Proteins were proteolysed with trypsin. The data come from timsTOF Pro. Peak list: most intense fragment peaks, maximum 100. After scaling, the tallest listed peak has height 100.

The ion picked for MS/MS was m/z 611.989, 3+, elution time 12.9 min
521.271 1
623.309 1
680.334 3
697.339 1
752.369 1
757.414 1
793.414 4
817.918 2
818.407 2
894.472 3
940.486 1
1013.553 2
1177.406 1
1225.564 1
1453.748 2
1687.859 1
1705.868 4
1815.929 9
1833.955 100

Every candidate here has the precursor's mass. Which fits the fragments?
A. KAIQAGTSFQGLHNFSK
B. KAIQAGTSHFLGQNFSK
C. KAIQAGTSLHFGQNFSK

Selected: B, KAIQAGTSHFLGQNFSK. Matched b and y ions stand at 6 for A, 12 for B and 8 for C.

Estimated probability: 0.99
Peak labels: y5 at 623.309 | y6 at 680.334 | y7 at 793.414 | y8 at 940.486 | y13^2 at 697.339 | y15^2 at 817.918 | y16 at 1705.868 | b8 at 757.414 | b9 at 894.472 | b10^2 at 521.271 | b14 at 1453.748 | b16 at 1687.859 | y14-18^2 at 752.369 | p at 1833.955